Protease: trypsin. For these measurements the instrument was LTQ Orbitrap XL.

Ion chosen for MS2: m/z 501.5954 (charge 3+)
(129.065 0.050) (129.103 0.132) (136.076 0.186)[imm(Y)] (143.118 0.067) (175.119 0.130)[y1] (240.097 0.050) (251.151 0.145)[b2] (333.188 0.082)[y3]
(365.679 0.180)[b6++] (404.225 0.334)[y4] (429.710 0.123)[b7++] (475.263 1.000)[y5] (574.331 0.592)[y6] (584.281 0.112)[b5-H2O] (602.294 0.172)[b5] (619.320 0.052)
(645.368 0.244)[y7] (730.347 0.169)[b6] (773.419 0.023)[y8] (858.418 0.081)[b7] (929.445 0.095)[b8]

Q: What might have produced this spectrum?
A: IHTSYQQAVAATGR
Estimated probability: 0.99

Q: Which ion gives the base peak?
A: m/z: 475.263 | Ion: y5 | Description: the last 5 residues (AATGR), charge 1+